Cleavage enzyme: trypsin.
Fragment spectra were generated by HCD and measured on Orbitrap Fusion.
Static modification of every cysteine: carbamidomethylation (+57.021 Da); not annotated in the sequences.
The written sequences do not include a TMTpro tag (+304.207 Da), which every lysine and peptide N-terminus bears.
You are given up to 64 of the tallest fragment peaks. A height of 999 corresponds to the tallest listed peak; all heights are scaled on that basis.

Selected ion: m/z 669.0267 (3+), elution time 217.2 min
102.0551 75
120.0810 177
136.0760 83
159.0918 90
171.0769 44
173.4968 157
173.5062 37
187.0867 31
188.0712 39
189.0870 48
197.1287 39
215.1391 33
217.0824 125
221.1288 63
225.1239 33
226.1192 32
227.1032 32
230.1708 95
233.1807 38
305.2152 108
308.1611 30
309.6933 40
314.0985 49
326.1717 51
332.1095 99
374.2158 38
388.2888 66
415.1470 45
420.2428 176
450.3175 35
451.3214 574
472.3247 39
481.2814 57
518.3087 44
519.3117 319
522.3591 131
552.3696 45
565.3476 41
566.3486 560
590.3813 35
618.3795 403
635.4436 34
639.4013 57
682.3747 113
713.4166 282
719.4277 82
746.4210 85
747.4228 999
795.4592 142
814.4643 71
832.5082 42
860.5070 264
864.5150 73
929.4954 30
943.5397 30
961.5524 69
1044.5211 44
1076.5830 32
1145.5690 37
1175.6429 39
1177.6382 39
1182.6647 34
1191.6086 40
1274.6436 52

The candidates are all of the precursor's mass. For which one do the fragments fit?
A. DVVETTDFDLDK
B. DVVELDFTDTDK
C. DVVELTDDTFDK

Candidate C.

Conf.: 0.99
Matched peaks:
E immonium 102.0551
F immonium 120.0810
internal TD-CO 189.0870
internal LT-H2O 197.1287
internal LT 215.1391
internal TD 217.0824
cleaved tag 305.2152
internal TDD-H2O 314.0985
internal TDD 332.1095
b1 420.2428
y1 451.3214
b2 519.3117
y2 566.3486
a3 590.3813
b3 618.3795
y3 713.4166
a4 719.4277
b4 747.4228
y4 814.4643
a5 832.5082
b5 860.5070
y5 929.4954
b6-H2O 943.5397
b6 961.5524
y6 1044.5211
b7 1076.5830
y7 1145.5690
b8 1191.6086
b9-H2O 1274.6436